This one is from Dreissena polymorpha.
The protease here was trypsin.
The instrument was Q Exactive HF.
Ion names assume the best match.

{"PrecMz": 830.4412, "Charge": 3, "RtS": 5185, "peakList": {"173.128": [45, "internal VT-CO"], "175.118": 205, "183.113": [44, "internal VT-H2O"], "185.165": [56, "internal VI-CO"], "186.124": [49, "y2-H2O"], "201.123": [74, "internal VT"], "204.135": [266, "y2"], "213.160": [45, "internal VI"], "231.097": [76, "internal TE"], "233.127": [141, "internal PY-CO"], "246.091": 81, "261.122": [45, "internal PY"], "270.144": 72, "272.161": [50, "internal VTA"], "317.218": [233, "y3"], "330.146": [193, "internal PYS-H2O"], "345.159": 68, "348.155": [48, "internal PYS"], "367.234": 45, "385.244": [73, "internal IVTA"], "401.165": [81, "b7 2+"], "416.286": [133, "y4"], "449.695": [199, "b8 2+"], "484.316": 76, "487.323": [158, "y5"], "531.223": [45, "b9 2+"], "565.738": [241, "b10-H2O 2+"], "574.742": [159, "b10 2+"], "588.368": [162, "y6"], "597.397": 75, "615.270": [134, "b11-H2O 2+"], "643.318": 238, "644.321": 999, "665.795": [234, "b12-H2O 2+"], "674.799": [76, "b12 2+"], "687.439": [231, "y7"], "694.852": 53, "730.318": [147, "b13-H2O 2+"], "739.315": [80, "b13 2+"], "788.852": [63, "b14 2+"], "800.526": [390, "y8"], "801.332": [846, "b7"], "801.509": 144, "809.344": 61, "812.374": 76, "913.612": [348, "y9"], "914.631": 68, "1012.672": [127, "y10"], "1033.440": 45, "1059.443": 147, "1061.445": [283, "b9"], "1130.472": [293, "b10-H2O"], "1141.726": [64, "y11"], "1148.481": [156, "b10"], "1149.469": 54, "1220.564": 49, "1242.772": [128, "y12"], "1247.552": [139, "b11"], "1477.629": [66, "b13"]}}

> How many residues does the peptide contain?
23 residues long.

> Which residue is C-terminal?
K, that is, lysine.

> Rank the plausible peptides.
1) RPASNC[+57.0215]DPYSVTEVIIVTAVLGK, 99%

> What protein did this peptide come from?
Glutamine synthetase (DPMN_150788, A0A9D4J6N6), residues 343 to 365.

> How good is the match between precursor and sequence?
Error in ppm: +0.9 (calculated m/z 830.4405).

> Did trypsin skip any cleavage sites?
No.